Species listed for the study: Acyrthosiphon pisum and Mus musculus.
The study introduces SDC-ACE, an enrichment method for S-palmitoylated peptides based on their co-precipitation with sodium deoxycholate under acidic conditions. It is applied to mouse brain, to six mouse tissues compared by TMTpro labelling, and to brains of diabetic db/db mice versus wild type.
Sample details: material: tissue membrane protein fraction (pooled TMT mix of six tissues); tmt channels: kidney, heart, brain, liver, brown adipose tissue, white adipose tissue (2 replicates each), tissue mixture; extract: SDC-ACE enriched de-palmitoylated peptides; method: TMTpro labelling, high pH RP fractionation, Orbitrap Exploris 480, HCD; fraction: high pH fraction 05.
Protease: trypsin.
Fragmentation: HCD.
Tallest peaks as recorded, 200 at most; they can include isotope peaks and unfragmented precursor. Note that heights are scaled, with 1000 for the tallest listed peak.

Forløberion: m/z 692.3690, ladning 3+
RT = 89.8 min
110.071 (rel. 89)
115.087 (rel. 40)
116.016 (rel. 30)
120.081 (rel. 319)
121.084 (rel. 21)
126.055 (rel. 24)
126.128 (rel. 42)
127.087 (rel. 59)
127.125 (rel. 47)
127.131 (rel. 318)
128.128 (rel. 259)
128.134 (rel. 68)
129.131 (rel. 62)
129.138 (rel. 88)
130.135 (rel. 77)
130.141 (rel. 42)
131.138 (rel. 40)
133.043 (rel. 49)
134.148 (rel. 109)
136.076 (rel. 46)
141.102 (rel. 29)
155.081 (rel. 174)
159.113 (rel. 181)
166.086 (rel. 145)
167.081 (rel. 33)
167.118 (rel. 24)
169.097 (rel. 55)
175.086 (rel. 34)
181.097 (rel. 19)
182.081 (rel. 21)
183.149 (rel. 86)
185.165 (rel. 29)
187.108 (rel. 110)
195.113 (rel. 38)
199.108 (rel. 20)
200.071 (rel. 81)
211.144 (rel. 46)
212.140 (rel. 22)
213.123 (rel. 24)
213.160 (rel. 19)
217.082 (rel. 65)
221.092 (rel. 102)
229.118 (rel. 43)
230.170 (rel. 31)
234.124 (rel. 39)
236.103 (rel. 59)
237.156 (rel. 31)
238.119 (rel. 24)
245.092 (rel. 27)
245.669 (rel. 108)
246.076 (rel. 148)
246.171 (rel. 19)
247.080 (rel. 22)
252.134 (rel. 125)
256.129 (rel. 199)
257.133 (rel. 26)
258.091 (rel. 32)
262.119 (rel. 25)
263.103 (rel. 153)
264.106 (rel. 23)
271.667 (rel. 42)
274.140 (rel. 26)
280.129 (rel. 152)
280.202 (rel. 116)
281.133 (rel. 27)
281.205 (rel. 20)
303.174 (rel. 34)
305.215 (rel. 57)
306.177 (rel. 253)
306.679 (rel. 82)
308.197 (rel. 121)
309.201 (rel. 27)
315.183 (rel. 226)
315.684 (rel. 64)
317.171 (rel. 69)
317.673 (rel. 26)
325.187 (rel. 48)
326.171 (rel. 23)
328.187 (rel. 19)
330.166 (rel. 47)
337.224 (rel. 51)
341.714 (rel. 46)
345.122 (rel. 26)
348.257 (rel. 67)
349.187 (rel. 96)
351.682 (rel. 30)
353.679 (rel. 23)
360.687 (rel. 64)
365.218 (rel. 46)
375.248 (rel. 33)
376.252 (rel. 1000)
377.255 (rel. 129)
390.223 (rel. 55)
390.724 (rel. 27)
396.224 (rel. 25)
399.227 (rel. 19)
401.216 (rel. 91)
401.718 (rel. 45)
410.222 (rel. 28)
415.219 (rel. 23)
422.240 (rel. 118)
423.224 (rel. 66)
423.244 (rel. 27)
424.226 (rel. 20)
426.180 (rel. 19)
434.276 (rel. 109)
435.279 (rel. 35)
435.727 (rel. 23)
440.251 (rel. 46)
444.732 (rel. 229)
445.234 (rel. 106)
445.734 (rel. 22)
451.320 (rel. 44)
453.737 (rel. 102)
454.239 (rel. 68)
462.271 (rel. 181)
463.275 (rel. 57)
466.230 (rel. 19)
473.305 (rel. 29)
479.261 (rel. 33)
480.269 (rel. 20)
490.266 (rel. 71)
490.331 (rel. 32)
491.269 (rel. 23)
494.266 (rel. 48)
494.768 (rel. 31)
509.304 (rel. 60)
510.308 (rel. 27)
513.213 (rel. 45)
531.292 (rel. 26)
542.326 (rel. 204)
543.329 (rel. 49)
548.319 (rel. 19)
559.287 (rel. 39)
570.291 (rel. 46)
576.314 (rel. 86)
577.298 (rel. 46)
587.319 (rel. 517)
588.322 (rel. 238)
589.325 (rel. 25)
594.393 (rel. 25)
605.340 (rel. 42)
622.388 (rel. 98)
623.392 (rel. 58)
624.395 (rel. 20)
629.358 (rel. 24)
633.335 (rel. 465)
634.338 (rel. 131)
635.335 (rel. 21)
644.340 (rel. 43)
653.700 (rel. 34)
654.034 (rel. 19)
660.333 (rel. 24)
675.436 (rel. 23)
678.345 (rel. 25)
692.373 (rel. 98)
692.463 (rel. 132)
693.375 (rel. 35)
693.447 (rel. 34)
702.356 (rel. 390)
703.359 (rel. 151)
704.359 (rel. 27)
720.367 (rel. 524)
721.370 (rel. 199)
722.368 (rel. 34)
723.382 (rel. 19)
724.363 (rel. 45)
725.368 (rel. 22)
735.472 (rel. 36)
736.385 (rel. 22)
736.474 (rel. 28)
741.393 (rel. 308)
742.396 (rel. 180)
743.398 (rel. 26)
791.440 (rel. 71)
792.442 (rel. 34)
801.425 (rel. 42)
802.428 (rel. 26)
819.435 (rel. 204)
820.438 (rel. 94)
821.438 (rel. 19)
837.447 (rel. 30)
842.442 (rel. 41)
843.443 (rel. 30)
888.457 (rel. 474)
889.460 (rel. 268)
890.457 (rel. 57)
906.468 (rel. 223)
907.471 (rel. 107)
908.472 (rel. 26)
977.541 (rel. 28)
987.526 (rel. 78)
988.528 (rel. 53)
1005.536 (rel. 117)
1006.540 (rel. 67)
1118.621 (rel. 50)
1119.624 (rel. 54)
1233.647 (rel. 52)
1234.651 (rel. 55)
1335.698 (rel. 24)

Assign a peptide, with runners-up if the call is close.
* [TMTpro]-APC[Carbamidomethyl]SVSVLDTPGPPINF (0.99)

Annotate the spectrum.
166.086 [y1 +F]; 280.129 [y2 +N]; 490.266 [y4 +PI]; 587.319 [y5 +P]; 644.340 [y6 +G]; 741.393 [y7 +P]; 842.442 [y8 +T]; 376.252 [b1 +[TMTpro]-A]; 473.305 [b2 +P]; 633.335 [b3 +C[Carbamidomethyl]]; 720.367 [b4 +S]; 819.435 [b5 +V]; 906.468 [b6 +S]; 1005.536 [b7 +V]; 1118.621 [b8 +L]; 1233.647 [b9 +D]; 262.119 [y2-H2O]; 263.103 [y2-NH3]; 570.291 [y5-NH3]; 724.363 [y7-NH3]; 702.356 [b4-H2O]; 801.425 [b5-H2O]; 888.457 [b6-H2O]; 987.526 [b7-H2O]; 348.257 [a1]; 605.340 [a3]; 692.373 [a4]; 791.440 [a5]; 977.541 [a7]; 127.087 [int(PG-CO)]; 155.081 [int(PG)]; 159.113 [int(SV-CO)]; 167.118 [int(PP-CO)]; 169.097 [int(SV-H2O)]; 181.097 [int(TP-H2O)]; 183.149 [int(PI-CO)]; 185.165 [int(VL-CO)]; 187.108 [int(SV)]; 195.113 [int(PP)]; 199.108 [int(TP)]; 211.144 [int(PI)]; 213.160 [int(VL)]; 217.082 [int(DT)]; 229.118 [int(LD)]; 238.119 [int(TPG-H2O)]; 252.134 [int(PGP)]; 256.129 [int(TPG)]; 258.091 [int(PC[Carbamidomethyl])]; 274.140 [int(SVS)]; 308.197 [int(PPI)]; 325.187 [int(PIN)]; 328.187 [int(VLD)]; 330.166 [int(LDT)]; 345.122 [int(PC[Carbamidomethyl]S)]; 349.187 [int(PGPP)]; 365.218 [int(GPPI)]; 415.219 [int(SVLD)]; 422.240 [int(PPIN)]; 462.271 [int(PGPPI)]; 576.314 [int(PGPPIN)]; 120.081 [immonium F]; 133.043 [immonium C(cam)]; 305.215 [intact tag]; 126.128 [tag reporter]; 127.125 [tag reporter]; 127.131 [tag reporter]; 128.128 [tag reporter]; 128.134 [tag reporter]; 129.131 [tag reporter]; 129.138 [tag reporter]; 130.135 [tag reporter]; 130.141 [tag reporter]; 131.138 [tag reporter]; 134.148 [tag reporter]; 121.084 [immonium F isotope]; 257.133 [int(TPG) isotope]; 264.106 [y2-NH3 isotope]; 281.133 [y2 isotope]; 309.201 [int(PPI) isotope]; 377.255 [b1 isotope]; 423.244 [int(PPIN) isotope]; 463.275 [int(PGPPI) isotope]; 491.269 [y4 isotope]; 588.322 [y5 isotope]; 589.325 [y5 2nd isotope]; 634.338 [b3 isotope]; 693.375 [a4 isotope]; 703.359 [b4-H2O isotope]; 704.359 [b4-H2O 2nd isotope]; 721.370 [b4 isotope]; 722.368 [b4 2nd isotope]; 725.368 [y7-NH3 isotope]; 742.396 [y7 isotope]; 743.398 [y7 2nd isotope]; 792.442 [a5 isotope]; 802.428 [b5-H2O isotope]; 820.438 [b5 isotope]; 821.438 [b5 2nd isotope]; 843.443 [y8 isotope]; 889.460 [b6-H2O isotope]; 890.457 [b6-H2O 2nd isotope]; 907.471 [b6 isotope]; 908.472 [b6 2nd isotope]; 988.528 [b7-H2O isotope]; 1006.540 [b7 isotope]; 1119.624 [b8 isotope]; 1234.651 [b9 isotope]